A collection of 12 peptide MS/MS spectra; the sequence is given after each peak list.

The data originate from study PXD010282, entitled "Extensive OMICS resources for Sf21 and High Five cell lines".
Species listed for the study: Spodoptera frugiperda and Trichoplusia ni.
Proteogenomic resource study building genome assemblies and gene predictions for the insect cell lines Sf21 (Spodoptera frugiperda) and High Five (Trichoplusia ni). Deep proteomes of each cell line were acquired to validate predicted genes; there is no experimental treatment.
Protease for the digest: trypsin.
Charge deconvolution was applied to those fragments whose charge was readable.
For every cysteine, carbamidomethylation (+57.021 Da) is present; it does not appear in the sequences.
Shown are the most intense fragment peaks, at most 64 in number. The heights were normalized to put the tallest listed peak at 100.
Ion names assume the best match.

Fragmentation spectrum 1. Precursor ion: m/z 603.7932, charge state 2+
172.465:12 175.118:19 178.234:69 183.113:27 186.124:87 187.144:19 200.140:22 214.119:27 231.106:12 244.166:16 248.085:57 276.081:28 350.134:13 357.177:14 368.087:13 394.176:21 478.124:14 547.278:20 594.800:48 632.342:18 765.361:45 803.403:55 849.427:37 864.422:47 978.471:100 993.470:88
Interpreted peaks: 394.176 -> y3 | 765.361 -> y7 | 864.422 -> y8 | 993.470 -> y9 | 214.119 -> b2 | 186.124 -> a2
Leading candidate: NVEVGSNLSCK, strong
Molecular formula: C48H83N15O19S | Backbone bonds with an ion: 4 of 10 | Order not shown by the fragments: N1-V2, G5-L8, S9-K11

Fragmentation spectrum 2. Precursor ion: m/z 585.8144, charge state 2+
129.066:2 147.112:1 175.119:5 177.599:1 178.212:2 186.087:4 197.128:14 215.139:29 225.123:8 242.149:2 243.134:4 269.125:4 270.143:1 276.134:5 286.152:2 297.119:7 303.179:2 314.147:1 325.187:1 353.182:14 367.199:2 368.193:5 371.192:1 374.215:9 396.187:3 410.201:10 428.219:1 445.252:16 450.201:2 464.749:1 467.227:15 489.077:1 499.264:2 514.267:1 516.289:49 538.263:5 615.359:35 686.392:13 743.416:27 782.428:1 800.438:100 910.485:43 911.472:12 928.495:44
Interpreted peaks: 175.119 -> y1 | 303.179 -> y2 | 374.215 -> y3 | 445.252 -> y4 | 516.289 -> y5 | 615.359 -> y6 | 686.392 -> y7 | 743.416 -> y8 | 800.438 -> y9 | 928.495 -> y10 | 464.749 -> y10^2 | 243.134 -> b2 | 371.192 -> b3 | 428.219 -> b4 | 286.152 -> y2-NH3 | 499.264 -> y5-NH3 | 911.472 -> y10-NH3 | 225.123 -> b2-H2O | 353.182 -> b3-H2O | 410.201 -> b4-H2O | 467.227 -> b5-H2O | 538.263 -> b6-H2O | 215.139 -> a2 | 129.066 -> internal-GA | 186.087 -> internal-QG | 242.149 -> internal-IQ | 314.147 -> internal-QGGA
Leading candidate: EIQGGAVAAAQR, very strong
Molecular formula: C48H83N17O17 | Backbone bonds with an ion: 10 of 11 | Order not shown by the fragments: E1-I2

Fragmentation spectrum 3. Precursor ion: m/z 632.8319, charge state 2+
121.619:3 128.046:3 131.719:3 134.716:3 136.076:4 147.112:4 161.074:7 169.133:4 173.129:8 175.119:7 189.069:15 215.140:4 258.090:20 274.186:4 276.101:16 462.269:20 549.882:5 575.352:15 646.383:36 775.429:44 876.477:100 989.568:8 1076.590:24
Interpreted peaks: 175.119 -> y1 | 274.186 -> y2 | 462.269 -> y4 | 575.352 -> y5 | 646.383 -> y6 | 775.429 -> y7 | 876.477 -> y8 | 989.568 -> y9 | 1076.590 -> y10 | 189.069 -> b2 | 276.101 -> b3 | 258.090 -> b3-H2O | 161.074 -> a2 | 215.140 -> internal-LT
Leading candidate: GMSLTEALSTVR, very strong
Molecular formula: C52H93N15O19S | Backbone bonds with an ion: 9 of 11 | Order not shown by the fragments: G1-M2, S9-T10

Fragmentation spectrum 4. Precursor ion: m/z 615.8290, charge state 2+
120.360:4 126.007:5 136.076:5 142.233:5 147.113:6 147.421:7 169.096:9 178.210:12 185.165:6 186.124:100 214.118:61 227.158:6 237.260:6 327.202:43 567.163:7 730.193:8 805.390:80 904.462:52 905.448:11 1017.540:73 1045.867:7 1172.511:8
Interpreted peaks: 147.113 -> y1 | 805.390 -> y7 | 904.462 -> y8 | 1017.540 -> y9 | 214.118 -> b2 | 327.202 -> b3 | 186.124 -> a2
Leading candidate: NVLVSTPNCVK, strong
Molecular formula: C52H91N15O17S | Backbone bonds with an ion: 4 of 10 | Order not shown by the fragments: N1-V2, S5-V10

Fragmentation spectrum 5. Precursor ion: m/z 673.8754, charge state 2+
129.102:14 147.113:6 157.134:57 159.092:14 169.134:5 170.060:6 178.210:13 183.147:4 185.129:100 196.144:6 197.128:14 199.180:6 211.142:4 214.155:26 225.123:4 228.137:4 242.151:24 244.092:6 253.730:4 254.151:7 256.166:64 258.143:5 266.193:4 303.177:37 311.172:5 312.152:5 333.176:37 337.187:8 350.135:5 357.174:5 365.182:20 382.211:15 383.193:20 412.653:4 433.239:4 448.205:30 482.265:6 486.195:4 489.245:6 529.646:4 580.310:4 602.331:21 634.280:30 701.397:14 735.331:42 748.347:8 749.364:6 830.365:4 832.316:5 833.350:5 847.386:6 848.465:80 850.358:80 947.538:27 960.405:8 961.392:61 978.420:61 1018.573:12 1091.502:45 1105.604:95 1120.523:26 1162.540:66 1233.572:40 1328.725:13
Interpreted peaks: 303.177 -> y2 | 489.245 -> y4 | 602.331 -> y5 | 701.397 -> y6 | 848.465 -> y7 | 947.538 -> y8 | 1018.573 -> y9 | 1105.604 -> y10 | 242.151 -> b2 | 225.123 -> b2-NH3 | 311.172 -> b3-H2O | 312.152 -> b3-NH3 | 382.211 -> b4-H2O | 383.193 -> b4-NH3 | 482.265 -> b5-NH3 | 214.155 -> a2
Leading candidate: QLSAVFVLADQR, very strong
Molecular formula: C60H99N17O18 | Backbone bonds with an ion: 8 of 11 | Order not shown by the fragments: Q1-L2, A9-D10, Q11-R12

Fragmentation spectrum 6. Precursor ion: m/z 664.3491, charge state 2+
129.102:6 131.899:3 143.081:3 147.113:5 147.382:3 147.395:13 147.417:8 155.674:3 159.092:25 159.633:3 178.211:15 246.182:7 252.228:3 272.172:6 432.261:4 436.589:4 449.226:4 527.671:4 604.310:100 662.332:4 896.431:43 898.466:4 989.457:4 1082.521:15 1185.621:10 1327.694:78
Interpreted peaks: 147.113 -> y1 | 246.182 -> y2 | 432.261 -> y3 | 1185.621 -> y9 | 143.081 -> b2 | 662.332 -> b6 | 896.431 -> b8 | 1082.521 -> b9 | 129.102 -> y1-H2O | 1327.694 -> p | 159.092 -> immonium W
Leading candidate: AASEFRPHWVK, very strong
Molecular formula: C62H90N18O15 | Backbone bonds with an ion: 5 of 10 | Order not shown by the fragments: S3-R6, P7-H8

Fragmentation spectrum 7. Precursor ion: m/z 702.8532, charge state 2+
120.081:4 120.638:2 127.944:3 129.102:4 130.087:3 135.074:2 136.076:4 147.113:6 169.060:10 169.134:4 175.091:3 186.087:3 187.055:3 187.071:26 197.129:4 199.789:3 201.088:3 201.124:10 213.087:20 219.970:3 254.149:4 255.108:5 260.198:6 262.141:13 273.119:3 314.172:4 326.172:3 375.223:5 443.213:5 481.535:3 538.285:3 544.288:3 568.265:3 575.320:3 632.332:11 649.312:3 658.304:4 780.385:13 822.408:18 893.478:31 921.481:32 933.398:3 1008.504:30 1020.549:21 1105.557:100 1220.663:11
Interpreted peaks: 147.113 -> y1 | 262.141 -> y2 | 375.223 -> y3 | 538.285 -> y4 | 780.385 -> y6 | 893.478 -> y7 | 1008.504 -> y8 | 1105.557 -> y9 | 187.071 -> b2 | 129.102 -> y1-H2O | 130.087 -> y1-NH3 | 649.312 -> y5-NH3 | 169.060 -> b2-H2O | 213.087 -> internal-PD | 326.172 -> internal-LPD | 136.076 -> immonium Y
Leading candidate: EGLPDLNQYLDK, very strong
Molecular formula: C62H97N15O22 | Backbone bonds with an ion: 9 of 11 | Order not shown by the fragments: E1-G2, N7-Q8

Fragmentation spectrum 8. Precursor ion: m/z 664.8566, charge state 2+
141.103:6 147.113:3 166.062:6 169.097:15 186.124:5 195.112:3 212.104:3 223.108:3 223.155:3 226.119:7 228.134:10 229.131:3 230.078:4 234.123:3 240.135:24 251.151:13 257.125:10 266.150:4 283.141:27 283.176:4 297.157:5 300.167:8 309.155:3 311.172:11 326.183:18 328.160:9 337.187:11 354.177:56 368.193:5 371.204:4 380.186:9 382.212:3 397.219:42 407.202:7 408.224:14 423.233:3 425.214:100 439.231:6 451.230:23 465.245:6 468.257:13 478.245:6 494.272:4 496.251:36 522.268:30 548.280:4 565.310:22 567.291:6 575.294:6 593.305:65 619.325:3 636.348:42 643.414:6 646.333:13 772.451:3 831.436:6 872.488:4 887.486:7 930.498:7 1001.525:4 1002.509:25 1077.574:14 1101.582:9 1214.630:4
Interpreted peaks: 147.113 -> y1 | 643.414 -> y7 | 772.451 -> y8 | 887.486 -> y9 | 1002.509 -> y10 | 1101.582 -> y11 | 636.348 -> y13^2 | 228.134 -> b3
Leading candidate: GGLVDDEGLAAALK, strong
Molecular formula: C57H97N15O21 | Backbone bonds with an ion: 7 of 13 | Order not shown by the fragments: G2-L3, G8-L13

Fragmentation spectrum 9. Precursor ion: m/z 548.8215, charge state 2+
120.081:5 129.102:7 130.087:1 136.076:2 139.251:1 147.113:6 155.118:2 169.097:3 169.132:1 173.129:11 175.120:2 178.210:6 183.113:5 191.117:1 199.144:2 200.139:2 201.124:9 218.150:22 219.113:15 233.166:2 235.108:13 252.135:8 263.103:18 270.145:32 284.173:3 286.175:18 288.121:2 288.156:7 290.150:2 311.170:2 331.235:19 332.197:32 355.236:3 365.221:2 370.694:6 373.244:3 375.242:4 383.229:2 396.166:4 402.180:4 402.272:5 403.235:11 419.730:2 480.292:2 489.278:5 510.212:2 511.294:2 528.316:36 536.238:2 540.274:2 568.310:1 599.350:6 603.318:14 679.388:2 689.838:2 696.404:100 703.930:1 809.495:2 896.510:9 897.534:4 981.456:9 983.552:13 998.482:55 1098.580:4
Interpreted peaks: 147.113 -> y1 | 218.150 -> y2 | 332.197 -> y3 | 528.316 -> y5 | 599.350 -> y6 | 696.404 -> y7 | 809.495 -> y8 | 896.510 -> y9 | 983.552 -> y10 | 201.124 -> b2 | 288.156 -> b3 | 129.102 -> y1-H2O | 130.087 -> y1-NH3 | 200.139 -> y2-H2O | 511.294 -> y5-NH3 | 679.388 -> y7-NH3 | 183.113 -> b2-H2O | 270.145 -> b3-H2O | 383.229 -> b4-H2O | 173.129 -> a2 | 169.097 -> internal-PA | 311.170 -> internal-PVN | 365.221 -> internal-PAPV
Leading candidate: ISSLPAPVNAK, very strong
Molecular formula: C49H85N13O15 | Backbone bonds with an ion: 9 of 10 | Order not shown by the fragments: P7-V8

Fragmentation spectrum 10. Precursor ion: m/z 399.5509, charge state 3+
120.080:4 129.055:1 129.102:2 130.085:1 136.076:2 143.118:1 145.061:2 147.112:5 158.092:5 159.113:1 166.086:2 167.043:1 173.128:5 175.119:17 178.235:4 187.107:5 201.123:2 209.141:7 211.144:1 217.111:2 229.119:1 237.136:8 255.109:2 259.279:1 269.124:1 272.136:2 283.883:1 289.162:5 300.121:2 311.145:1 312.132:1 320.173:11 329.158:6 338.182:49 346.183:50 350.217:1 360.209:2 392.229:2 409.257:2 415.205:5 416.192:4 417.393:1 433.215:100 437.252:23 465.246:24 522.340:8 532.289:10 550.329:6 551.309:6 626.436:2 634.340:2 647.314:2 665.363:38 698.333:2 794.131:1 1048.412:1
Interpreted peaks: 175.119 -> y1 | 289.162 -> y2 | 346.183 -> y3 | 433.215 -> y4 | 217.111 -> y4^2 | 532.289 -> y5 | 647.314 -> y6 | 201.123 -> b2 | 338.182 -> b3 | 437.252 -> b4 | 550.329 -> b5 | 665.363 -> b6 | 158.092 -> y1-NH3 | 272.136 -> y2-NH3 | 329.158 -> y3-NH3 | 415.205 -> y4-H2O | 416.192 -> y4-NH3 | 320.173 -> b3-H2O | 173.128 -> a2 | 409.257 -> a4 | 522.340 -> a5 | 145.061 -> internal-SG | 159.113 -> internal-VS-CO | 187.107 -> internal-VS | 209.141 -> internal-HV-CO | 229.119 -> internal-LD | 237.136 -> internal-HV | 350.217 -> internal-LHV | 465.246 -> internal-HVLD
Leading candidate: SLHVLDVSGNR, very strong
Molecular formula: C50H85N17O17 | Backbone bonds with an ion: 9 of 10 | Order not shown by the fragments: S1-L2

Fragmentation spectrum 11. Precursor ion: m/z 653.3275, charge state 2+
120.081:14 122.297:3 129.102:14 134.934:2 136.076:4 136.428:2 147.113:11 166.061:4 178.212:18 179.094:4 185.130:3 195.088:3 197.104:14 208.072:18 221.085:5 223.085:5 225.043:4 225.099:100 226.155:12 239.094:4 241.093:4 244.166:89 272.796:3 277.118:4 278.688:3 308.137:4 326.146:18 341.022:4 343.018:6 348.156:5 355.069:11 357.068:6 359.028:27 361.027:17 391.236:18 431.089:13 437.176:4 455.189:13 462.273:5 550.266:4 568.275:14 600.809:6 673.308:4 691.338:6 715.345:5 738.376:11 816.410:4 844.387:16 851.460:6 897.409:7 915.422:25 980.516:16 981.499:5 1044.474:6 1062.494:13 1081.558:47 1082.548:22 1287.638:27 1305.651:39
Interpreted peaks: 147.113 -> y1 | 244.166 -> y2 | 391.236 -> y3 | 462.273 -> y4 | 738.376 -> y6 | 851.460 -> y7 | 980.516 -> y8 | 1081.558 -> y9 | 225.099 -> b2 | 326.146 -> b3 | 455.189 -> b4 | 568.275 -> b5 | 715.345 -> b6 | 844.387 -> b7 | 915.422 -> b8 | 1062.494 -> b9 | 129.102 -> y1-H2O | 226.155 -> y2-H2O | 600.809 -> y10-H2O^2 | 308.137 -> b3-H2O | 437.176 -> b4-H2O | 550.266 -> b5-H2O | 897.409 -> b8-H2O | 1044.474 -> b9-H2O | 197.104 -> a2 | 1305.651 -> p | 277.118 -> internal-FE | 348.156 -> internal-FEA | 120.081 -> immonium F
Leading candidate: SHTEIFEAFPK, very strong
Molecular formula: C61H88N14O18 | Backbone bonds with an ion: 9 of 10 | Order not shown by the fragments: S1-H2

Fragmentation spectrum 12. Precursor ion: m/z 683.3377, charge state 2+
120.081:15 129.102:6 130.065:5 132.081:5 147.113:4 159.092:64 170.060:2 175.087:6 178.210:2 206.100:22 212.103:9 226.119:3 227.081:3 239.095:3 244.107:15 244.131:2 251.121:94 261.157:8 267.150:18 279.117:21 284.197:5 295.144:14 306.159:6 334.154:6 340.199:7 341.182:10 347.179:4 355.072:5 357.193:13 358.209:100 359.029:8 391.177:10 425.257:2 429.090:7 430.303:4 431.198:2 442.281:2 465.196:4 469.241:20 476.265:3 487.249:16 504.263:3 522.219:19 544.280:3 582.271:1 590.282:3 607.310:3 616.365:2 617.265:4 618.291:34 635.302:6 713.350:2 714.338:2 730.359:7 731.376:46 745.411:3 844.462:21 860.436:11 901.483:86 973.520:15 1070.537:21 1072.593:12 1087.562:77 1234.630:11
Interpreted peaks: 147.113 -> y1 | 261.157 -> y2 | 358.209 -> y3 | 487.249 -> y4 | 618.291 -> y5 | 731.376 -> y6 | 844.462 -> y7 | 901.483 -> y8 | 1087.562 -> y9 | 544.280 -> y9^2 | 1234.630 -> y10 | 279.117 -> b2 | 465.196 -> b3 | 522.219 -> b4 | 635.302 -> b5 | 129.102 -> y1-H2O | 244.131 -> y2-NH3 | 340.199 -> y3-H2O | 341.182 -> y3-NH3 | 469.241 -> y4-H2O | 1070.537 -> y9-NH3 | 251.121 -> a2 | 607.310 -> a5 | 212.103 -> internal-PN | 244.107 -> internal-WG | 284.197 -> internal-GLI | 306.159 -> internal-FW-CO | 334.154 -> internal-FW | 357.193 -> internal-WGL | 391.177 -> internal-FWG | 504.263 -> internal-FWGL | 120.081 -> immonium F | 159.092 -> immonium W
Leading candidate: MFWGLIMEPNK, very strong
Molecular formula: C64H96N14O15S2 | Backbone bonds with an ion: 10 of 10 | Order not shown by the fragments: none